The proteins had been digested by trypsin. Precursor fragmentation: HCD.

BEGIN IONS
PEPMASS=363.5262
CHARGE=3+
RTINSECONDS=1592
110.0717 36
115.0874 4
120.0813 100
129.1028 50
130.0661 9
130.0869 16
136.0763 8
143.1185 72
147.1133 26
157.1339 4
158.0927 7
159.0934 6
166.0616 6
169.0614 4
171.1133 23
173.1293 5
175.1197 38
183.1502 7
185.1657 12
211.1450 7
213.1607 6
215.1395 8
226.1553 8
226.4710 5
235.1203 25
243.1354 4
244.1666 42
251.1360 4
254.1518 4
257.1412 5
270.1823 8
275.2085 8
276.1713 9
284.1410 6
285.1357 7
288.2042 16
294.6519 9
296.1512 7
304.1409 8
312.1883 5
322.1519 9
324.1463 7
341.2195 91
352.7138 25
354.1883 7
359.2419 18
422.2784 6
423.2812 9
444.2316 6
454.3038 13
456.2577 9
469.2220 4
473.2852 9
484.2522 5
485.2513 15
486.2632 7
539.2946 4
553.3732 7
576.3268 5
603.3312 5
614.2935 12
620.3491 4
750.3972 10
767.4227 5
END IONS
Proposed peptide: SPHFFNAIR (very strong)
Molecular formula: C51H73N15O12
Calculated monoisotopic mass: 1087.5563 Da
Precursor mass error: +0.4 ppm
Matched intensity: 31%
Marked peaks: 110.0717 imm H, 120.0813 imm F, 158.0927 y1-NH3+, 175.1197 y1+, 288.2042 y2+, 304.1409 b3-H2O+, 322.1519 b3+, 359.2419 y3+, 444.2316 y7-NH3++, 456.2577 y4-NH3+, 469.2220 b4+, 473.2852 y4+, 603.3312 y5-NH3+, 620.3491 y5+, 750.3972 y6-NH3+, 767.4227 y6+